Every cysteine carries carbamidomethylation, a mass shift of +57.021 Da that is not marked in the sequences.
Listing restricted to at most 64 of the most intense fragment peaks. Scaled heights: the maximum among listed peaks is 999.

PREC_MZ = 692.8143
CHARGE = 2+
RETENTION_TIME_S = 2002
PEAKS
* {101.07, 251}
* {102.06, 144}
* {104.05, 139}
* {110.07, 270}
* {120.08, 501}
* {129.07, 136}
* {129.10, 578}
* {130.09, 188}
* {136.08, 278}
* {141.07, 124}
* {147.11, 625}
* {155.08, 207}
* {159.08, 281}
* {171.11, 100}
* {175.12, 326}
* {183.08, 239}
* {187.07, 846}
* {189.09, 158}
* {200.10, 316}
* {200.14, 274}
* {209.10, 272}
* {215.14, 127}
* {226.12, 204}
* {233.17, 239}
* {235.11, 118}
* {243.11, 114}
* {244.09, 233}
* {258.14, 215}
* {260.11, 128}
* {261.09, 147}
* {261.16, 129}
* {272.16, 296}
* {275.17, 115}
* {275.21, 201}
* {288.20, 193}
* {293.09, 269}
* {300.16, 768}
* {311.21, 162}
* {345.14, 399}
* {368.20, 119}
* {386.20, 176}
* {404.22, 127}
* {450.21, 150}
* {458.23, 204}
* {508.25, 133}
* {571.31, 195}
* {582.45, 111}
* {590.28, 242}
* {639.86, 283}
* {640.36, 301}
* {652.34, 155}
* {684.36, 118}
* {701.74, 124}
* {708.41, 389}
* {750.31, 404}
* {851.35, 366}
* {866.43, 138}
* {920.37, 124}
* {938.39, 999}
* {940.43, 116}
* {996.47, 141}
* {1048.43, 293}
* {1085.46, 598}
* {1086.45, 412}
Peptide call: GEIFSTCGEEQK, firm, 99%
Modifications: only the fixed ones
Calculated mass: 1383.5976 Da
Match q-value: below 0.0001
Protein: Microtubule-actin cross-linking factor 1, isoforms 6/7 (Macf1, Q69ZZ9)
Protein's organism: Mus musculus
Neutral mass: 1383.614 Da
Order not shown by the fragments: G1-E2, S5-T6, G8-E9
Fragment annotation: 101.07 is immonium Q; 102.06 is immonium E; 120.08 is immonium F; 129.10 is y1-H2O; 130.09 is y1-NH3; 147.11 is y1; 159.08 is a2; 187.07 is b2; 189.09 is int ST; 233.17 is int IF-CO; 235.11 is int FS; 258.14 is y2-NH3; 261.16 is int IF; 272.16 is a3; 275.17 is y2; 300.16 is b3; 386.20 is y3-H2O; 404.22 is y3; 590.28 is y5; 750.31 is y6; 920.37 is y8-H2O; 938.39 is y8; 1085.46 is y9

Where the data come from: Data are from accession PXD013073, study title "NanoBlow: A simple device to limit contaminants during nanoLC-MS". Sample species: Mus musculus. Recorded for this sample: material: brain tryptic digest; dose: 100 ng peptide injected. Enzyme used for proteolysis: trypsin. Instrument and fragmentation method: Q Exactive, HCD.